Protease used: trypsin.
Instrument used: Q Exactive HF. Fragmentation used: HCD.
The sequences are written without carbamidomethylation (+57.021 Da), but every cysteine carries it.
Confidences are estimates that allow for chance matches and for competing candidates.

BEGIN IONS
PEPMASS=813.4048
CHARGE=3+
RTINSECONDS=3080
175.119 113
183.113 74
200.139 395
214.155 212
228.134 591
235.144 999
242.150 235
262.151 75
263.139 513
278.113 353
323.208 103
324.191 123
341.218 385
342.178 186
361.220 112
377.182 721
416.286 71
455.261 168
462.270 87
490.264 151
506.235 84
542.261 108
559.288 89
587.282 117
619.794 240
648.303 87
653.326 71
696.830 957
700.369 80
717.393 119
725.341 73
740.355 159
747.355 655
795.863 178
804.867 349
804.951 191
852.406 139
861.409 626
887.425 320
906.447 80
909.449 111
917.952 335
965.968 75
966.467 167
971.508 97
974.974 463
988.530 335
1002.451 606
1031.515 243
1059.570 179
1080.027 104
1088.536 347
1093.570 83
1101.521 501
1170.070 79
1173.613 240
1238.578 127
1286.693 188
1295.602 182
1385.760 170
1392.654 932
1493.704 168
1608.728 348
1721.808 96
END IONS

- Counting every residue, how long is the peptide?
  21 amino acid residues.

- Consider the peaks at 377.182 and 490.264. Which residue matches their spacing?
  The gap amounts to 113.082; the matching residue is leucine or isoleucine (L/I) at residue mass 113.084.

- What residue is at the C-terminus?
  The residue is arginine (R).

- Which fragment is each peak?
  y1 = 175.119, y2 = 262.151, y3 = 361.220, y5 = 653.326, y6 = 740.355, y7 = 887.425, y8 = 1002.451, y9 = 1101.521, y10 = 1238.578, y10^2 = 619.794, y11 = 1295.602, y11^2 = 648.303, y12 = 1392.654, y12^2 = 696.830, y13 = 1493.704, y13^2 = 747.355, y14 = 1608.728, y14^2 = 804.867, y15 = 1721.808, y15^2 = 861.409, y16^2 = 917.952, y18^2 = 1031.515, y19^2 = 1088.536, y20^2 = 1170.070, b2 = 263.139, b3 = 377.182, b4 = 490.264, b6 = 717.393, b17^2 = 974.974, y9-H2O^2 = 542.261, y14-H2O^2 = 795.863, y15-H2O^2 = 852.406, b5-NH3 = 587.282, b6-NH3 = 700.369, b17-H2O^2 = 965.968, b17-NH3^2 = 966.467, b19-H2O^2 = 1080.027, a2 = 235.144, a4 = 462.270, internal NL-CO = 200.139, internal NL = 228.134, internal YN = 278.113, internal NLN = 342.178, internal NLNL = 455.261, internal PGHVD = 506.235

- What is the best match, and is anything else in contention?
  VYNLNLIDTPGHVDFSYEVSR
Chance of being right: 0.99
Likely also present: QIVLNAGEEASVVVAK, charge 2, m/z 813.96; its peaks: b2 = 242.150, b3 = 341.218, y4 = 416.286, y10 = 988.530, y11 = 1059.570, y12 = 1173.613, y13 = 1286.693, y14 = 1385.760